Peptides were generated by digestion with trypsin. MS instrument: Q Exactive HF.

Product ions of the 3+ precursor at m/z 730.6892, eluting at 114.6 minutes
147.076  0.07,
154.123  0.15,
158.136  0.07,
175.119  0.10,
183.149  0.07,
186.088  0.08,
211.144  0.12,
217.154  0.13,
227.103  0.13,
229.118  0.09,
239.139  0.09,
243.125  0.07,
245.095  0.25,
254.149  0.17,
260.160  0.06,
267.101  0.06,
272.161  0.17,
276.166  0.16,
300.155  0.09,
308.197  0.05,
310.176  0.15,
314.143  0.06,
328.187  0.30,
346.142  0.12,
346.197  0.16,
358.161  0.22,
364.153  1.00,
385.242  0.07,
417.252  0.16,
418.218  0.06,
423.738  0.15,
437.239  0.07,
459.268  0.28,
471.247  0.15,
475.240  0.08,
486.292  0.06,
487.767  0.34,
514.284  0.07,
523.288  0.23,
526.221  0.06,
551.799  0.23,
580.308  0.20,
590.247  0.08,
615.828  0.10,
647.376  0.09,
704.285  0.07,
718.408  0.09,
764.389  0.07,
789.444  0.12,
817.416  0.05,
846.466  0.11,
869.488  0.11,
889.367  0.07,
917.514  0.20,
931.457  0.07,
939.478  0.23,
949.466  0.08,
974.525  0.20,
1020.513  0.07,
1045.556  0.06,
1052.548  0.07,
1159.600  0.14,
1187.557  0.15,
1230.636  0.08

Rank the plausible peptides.
PLPPLEAAGAGAGGAAGGAGGPEPM(+15.99)T
Chance of being right: 99%
Lower-ranked matches: -

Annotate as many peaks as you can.
267.10 (y2) | 364.15 (y3) | 590.25 (y5) | 704.29 (y7) | 889.37 (y10) | 211.14 (b2) | 308.20 (b3) | 647.38 (b6) | 718.41 (b7) | 789.44 (b8) | 846.47 (b9) | 917.51 (b10) | 974.53 (b11) | 1045.56 (b12) | 1159.60 (b14) | 1230.64 (b15) | 300.16 (y3-CH4SO) | 346.14 (y3-H2O) | 183.15 (a2) | 186.09 (internal GAG) | 437.24 (internal PPLE)